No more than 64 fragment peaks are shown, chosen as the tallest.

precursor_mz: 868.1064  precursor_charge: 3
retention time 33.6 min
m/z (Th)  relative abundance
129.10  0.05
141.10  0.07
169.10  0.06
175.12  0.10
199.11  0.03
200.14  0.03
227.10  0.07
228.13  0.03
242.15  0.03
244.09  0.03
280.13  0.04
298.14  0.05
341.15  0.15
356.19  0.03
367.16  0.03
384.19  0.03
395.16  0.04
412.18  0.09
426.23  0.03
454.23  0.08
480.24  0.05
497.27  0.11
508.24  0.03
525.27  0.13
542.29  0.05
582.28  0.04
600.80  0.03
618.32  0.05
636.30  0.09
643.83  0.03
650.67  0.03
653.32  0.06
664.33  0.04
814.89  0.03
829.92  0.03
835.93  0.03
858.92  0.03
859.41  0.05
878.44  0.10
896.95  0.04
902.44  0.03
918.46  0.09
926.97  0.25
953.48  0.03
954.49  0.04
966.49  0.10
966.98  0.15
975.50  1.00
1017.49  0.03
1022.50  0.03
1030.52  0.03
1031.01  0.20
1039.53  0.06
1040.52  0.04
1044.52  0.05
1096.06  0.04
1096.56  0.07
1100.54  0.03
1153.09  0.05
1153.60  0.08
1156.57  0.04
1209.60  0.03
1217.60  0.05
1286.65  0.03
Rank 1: APENLQPPPAATELGPSTSPQMGRR (0.90)
Modifications: none | Formula: C110H180N34O37S | Calculated mass: 2601.2969 Da | Share of listed intensity explained: 81% | Residues the ladder does not order: A1-P2, A10-E13, L14-R24
Matched peaks:
ion	m/z
y1	175.12
y12	1286.65
y12++	643.83
y16++	829.92
y17++	878.44
y18++	926.97
y19++	975.50
y20++	1039.53
y21++	1096.06
y22++	1153.09
y23++	1217.60
b2	169.10
b3	298.14
b4	412.18
b5	525.27
b6	653.32
y11-NH3	1156.57
y18-NH3++	918.46
y19-H2O++	966.49
y19-NH3++	966.98
y20-H2O++	1030.52
y20-NH3++	1031.01
b3-H2O	280.13
b4-NH3	395.16
b5-NH3	508.24
b6-NH3	636.30
a2	141.10
a5	497.27
internal PE-CO	199.11
internal NL-CO	200.14
internal PE	227.10
internal NL	228.13
internal LQ	242.15
internal EN	244.09
internal PEN	341.15
internal NLQ	356.19
internal PENL	454.23
internal PENLQ	582.28
y21++ isotope	1096.56
y22++ isotope	1153.60

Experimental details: Fragmentation | HCD. The sample consists of synthetic peptides.